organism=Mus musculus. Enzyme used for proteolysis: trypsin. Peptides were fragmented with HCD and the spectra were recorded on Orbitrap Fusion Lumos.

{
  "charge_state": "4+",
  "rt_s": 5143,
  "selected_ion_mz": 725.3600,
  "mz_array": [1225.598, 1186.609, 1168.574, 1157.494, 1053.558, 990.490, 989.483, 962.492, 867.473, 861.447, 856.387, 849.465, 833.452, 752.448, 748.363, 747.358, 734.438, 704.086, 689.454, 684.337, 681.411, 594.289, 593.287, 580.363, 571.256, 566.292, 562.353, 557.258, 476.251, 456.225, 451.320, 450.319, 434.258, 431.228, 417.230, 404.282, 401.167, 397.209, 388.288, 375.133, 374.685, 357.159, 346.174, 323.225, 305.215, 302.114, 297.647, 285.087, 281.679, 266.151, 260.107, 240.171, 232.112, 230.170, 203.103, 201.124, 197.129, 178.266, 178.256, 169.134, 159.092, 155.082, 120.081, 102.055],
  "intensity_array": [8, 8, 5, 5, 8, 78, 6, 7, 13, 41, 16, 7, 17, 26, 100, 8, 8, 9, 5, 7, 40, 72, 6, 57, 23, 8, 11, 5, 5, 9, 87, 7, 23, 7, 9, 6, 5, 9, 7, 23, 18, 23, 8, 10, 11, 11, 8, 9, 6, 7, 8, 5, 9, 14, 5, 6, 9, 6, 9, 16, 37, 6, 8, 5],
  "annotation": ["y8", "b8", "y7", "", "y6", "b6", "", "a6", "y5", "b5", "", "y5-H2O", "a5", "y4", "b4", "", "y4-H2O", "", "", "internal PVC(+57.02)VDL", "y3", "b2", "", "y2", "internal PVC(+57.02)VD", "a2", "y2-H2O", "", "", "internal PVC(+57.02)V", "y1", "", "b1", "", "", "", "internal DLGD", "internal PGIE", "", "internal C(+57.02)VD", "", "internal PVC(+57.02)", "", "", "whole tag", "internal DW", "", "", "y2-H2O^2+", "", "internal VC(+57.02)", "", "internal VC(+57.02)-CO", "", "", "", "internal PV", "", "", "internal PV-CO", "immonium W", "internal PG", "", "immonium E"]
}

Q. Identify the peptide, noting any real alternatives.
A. (+304.21)-EC(+57.02)PGIEPVC(+57.02)VDLGDWDATEK(+304.21) (0.99)

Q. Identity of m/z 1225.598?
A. The ion observed at m/z 1225.598 is y8. It represents the last 8 residues (GDWDATEK), charge 1+.

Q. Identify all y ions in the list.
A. y1, y2, y3, y4, y5, y6, y7 and y8.

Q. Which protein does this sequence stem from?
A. Carbonyl reductase [NADPH] 2 (Cbr2, P08074), residues 50 to 69.